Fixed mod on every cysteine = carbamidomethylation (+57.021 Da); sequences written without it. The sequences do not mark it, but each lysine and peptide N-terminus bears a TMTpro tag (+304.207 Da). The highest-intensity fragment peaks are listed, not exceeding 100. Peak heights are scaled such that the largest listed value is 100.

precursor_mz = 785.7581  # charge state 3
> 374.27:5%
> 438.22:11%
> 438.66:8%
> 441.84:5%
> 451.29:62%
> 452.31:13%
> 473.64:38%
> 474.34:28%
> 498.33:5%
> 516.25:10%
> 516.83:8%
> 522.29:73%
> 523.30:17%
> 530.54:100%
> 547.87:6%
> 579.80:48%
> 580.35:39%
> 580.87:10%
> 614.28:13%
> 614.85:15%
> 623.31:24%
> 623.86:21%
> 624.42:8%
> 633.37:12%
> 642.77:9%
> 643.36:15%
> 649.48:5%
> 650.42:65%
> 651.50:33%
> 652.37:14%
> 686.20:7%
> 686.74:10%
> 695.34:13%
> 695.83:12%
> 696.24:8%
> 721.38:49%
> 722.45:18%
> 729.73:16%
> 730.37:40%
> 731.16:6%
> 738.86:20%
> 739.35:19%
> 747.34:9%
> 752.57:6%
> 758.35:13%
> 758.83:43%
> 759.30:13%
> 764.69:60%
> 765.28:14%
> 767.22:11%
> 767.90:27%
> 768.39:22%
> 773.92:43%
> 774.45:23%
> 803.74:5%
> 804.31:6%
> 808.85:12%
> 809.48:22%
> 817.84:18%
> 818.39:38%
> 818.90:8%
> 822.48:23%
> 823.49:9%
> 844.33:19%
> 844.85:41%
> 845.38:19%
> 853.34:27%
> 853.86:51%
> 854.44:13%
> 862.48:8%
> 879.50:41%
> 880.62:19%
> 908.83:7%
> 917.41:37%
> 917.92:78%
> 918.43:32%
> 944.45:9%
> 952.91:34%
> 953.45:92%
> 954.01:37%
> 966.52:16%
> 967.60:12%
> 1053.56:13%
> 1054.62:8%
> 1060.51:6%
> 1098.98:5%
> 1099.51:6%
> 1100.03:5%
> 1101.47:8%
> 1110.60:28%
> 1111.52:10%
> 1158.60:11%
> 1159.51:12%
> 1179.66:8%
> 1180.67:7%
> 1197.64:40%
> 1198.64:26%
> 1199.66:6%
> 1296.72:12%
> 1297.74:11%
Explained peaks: b4^2 (374.27); b6^2 (438.22); y1 (451.29); y1 isotope (452.31); b7^2 (473.64); y2 (522.29); y2 isotope (523.30); b8^2 (530.54); b9^2 (579.80); b10-H2O^2 (614.28); b10^2 (623.31); y3-NH3 (633.37); b11-H2O^2 (642.77); y3 (650.42); y3 isotope (651.50); b12^2 (695.34); y4 (721.38); y4 isotope (722.45); b13^2 (738.86); b4 (747.34); b14-H2O^2 (758.35); b15-H2O^2 (808.85); b15^2 (817.84); b5 (818.39); y5 (822.48); y5 isotope (823.49); b16^2 (853.86); y6-NH3 (862.48); y6 (879.50); y6 isotope (880.62); b17^2 (917.92); b18^2 (953.45); y7 (966.52); y7 isotope (967.60); y8 (1053.56); y8 isotope (1054.62); y9 (1110.60); y9 isotope (1111.52); b9 (1158.60); y10 (1197.64); y10 isotope (1198.64); y11 (1296.72); y11 isotope (1297.74)
Best match: TM[Oxidation]GHAGAIVSGSSGTAQAK
Probability: 99%
PTMs: oxidation on M2; Molecular formula: C86[13C]14H169N25[15N]4O33S; Calculated monoisotopic mass: 2354.2509 Da; Backbone bonds with an ion: 15 of 18; Organism: Streptomyces formicae; Residues the ladder does not order: T1-H4

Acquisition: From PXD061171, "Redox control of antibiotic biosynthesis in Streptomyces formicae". Source species: Streptomyces formicae. Conditions of this sample: material: whole-cell biomass; medium: SFM agar; time: 5 days growth. Enzymatic digestion was performed using trypsin. The instrument was Orbitrap Eclipse, and the fragmentation method was CID. The fragment scans are low resolution (about ±0.5 m/z).